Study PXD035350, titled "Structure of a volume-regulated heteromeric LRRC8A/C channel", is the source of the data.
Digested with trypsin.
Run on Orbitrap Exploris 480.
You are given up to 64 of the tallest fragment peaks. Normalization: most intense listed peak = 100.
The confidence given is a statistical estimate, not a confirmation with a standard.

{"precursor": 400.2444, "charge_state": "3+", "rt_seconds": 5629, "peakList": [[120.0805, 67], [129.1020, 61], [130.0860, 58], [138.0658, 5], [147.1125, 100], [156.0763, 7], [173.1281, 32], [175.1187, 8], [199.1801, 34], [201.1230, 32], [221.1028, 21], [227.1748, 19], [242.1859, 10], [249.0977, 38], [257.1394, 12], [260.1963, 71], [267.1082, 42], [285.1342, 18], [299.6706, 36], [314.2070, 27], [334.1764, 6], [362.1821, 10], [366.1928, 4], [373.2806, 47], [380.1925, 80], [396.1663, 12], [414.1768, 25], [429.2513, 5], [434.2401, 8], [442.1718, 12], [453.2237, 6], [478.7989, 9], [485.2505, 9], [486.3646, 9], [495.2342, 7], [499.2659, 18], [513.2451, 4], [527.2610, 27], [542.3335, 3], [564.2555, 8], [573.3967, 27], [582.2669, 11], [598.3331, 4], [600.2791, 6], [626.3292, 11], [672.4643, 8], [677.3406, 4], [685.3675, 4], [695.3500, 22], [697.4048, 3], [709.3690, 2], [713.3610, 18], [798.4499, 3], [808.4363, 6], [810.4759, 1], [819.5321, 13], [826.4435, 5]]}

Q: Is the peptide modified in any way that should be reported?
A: No, nothing to report.

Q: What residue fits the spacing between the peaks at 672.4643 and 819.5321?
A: The distance between the peaks is 147.0678, which fits the residue mass of phenylalanine (F), 147.0684.

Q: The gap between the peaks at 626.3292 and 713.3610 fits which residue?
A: Gap 87.0318: serine (S), residue mass 87.0320.

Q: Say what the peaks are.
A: 120.0805 imm. F, 129.1020 y1-H2O, 130.0860 y1-NH3, 147.1125 y1, 173.1281 internal-SI-CO, 199.1801 internal-IL-CO, 201.1230 internal-SI, 227.1748 internal-IL, 242.1859 y2-H2O, 249.0977 internal-EH-H2O, 257.1394 internal-HF-CO, 260.1963 y2, 267.1082 internal-EH, 285.1342 internal-HF, 314.2070 internal-SIL, 334.1764 internal-FVS, 362.1821 b3-H2O, 373.2806 y3, 380.1925 b3, 396.1663 internal-EHF-H2O, 414.1768 internal-EHF, 478.7989 y8²⁺, 486.3646 y4, 499.2659 a4, 513.2451 internal-EHFV, 527.2610 b4, 573.3967 y5, 598.3331 a5, 626.3292 b5, 672.4643 y6, 685.3675 a6, 695.3500 b6-H2O, 713.3610 b6, 798.4499 a7, 808.4363 b7-H2O, 819.5321 y7, 826.4435 b7

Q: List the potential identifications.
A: LEHFVSILLK, firm, 99%

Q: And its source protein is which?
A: Volume-regulated anion channel subunit LRRC8A (LRRC8A, Q8IWT6, Homo sapiens), residues 153 to 162; number of other genes with the same peptide: 1.

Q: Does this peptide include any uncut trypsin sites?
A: The peptide contains none.

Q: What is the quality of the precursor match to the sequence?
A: Expected m/z 400.2447; deviation -0.6 ppm.